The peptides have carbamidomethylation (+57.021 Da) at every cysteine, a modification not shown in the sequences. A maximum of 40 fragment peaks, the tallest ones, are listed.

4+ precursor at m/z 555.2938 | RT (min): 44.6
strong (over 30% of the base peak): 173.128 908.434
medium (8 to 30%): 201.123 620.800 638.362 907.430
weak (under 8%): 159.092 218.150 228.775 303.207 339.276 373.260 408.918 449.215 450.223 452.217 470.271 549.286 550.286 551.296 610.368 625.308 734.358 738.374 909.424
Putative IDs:
#1 AREIPAIGAVSDGDKIWTYR [90%]
Calculated monoisotopic mass: 2217.1542 Da
Mass error: -3.7 ppm
Bond coverage: 5 of 19
Source protein: Dihydrolipoyl dehydrogenase (CCNA_01805, A0A0H3C955)
Measured neutral mass: 2217.146 Da
Residues the ladder does not order: A1-I4, P5-A6, G8-V10, S11-I16, W17-R20
Peaks accounted for: 159.092 = W immonium, 470.271 = b4, 610.368 = a6, 620.800 = y10^2, 625.308 = y4, 638.362 = b6, 734.358 = y13^2

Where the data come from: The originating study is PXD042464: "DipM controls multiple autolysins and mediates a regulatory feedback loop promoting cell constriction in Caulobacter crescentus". Origin (species): Caulobacter vibrioides. Sample details: strain: NA1000 derivative; material: cells; extract: anti-FLAG co-immunoprecipitation after formaldehyde crosslinking. Proteins were proteolysed with trypsin. Setup: Q Exactive Plus, HCD.